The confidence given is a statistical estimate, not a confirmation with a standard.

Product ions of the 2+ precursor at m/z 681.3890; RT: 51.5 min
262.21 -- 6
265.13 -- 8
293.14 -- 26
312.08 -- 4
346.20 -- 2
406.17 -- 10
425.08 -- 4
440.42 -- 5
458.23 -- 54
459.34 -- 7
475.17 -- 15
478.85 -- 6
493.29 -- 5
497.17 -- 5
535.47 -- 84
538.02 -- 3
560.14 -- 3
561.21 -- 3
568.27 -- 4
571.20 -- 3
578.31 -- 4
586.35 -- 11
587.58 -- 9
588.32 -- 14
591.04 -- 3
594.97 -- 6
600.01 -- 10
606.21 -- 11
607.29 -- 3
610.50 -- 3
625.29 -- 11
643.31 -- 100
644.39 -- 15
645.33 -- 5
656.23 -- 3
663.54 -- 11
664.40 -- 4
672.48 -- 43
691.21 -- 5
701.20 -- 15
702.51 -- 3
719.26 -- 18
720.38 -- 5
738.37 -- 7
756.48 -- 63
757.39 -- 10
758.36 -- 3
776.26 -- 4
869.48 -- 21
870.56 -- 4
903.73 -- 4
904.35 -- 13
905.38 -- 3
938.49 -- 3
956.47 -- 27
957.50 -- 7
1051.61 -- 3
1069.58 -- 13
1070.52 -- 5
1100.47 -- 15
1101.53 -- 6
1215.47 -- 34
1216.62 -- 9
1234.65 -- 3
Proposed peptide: YELSLLGKPVDK
Match confidence: very strong, 99%
Modified residues: none
Theoretical neutral mass: 1360.7602 Da
Share of listed intensity explained: 89%
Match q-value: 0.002
Observed mass: 1360.763 Da
Specificity: one end was not made by the enzyme
Order taken from the database: P9-V10
Explained peaks:
y6: 643.31
y10++: 535.47
y7: 756.48
y4: 458.23
parent-H2O++: 672.48
b11: 1215.47
y9: 956.47
b2: 293.14
y8: 869.48
b6: 719.26
y6 isotope: 644.39
b4-H2O: 475.17
b10: 1100.47
b6-H2O: 701.20
b5-H2O: 588.32
b8: 904.35
y10: 1069.58
y5: 586.35
y6-H2O: 625.29
b5: 606.21
y7 isotope: 757.39
y11++: 600.01
b3: 406.17
b11 isotope: 1216.62
a2: 265.13
y4 isotope: 459.34
y7-H2O: 738.37
y9 isotope: 957.50
y2: 262.21
y9++: 478.85
b10 isotope: 1101.53
y10 isotope: 1070.52
b6 isotope: 720.38
b4: 493.29
b7: 776.26
y8 isotope: 870.56
a5: 578.31
y5-H2O: 568.27
b8 isotope: 905.38
y9-H2O: 938.49
b5 isotope: 607.29
y10-H2O: 1051.61

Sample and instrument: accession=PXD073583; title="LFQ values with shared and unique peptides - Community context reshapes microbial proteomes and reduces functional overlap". Conditions of this sample: medium: YCFA medium. The proteins had been digested by trypsin. Tandem mass spectra were obtained by CID. Low-resolution MS/MS; allow 0.5 m/z on fragment masses.